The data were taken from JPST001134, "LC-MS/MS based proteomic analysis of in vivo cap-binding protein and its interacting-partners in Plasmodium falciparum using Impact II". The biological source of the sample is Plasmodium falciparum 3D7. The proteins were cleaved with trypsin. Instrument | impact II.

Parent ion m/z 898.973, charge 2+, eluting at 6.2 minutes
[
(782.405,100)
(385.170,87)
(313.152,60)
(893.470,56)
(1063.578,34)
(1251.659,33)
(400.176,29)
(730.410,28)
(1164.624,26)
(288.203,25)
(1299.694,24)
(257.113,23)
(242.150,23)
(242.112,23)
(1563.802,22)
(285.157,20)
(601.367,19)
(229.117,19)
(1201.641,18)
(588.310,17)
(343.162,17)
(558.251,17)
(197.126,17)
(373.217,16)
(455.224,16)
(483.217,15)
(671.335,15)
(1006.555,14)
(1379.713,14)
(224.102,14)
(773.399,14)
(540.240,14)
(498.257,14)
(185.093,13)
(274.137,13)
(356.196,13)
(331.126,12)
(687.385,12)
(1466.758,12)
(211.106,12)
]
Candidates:
1. (+42.01)-DVQIVGDDLLVTNPTR 40%
Precursor neutral mass: 1795.931 Da
Matched peaks: [(229.12, "a2"), (257.11, "b2"), (313.15, "int(TNP)"), (356.20, "y3-NH3"), (373.22, "y3"), (385.17, "b3"), (498.26, "b4"), (588.31, "y5"), (687.39, "y6"), (1299.69, "y12")]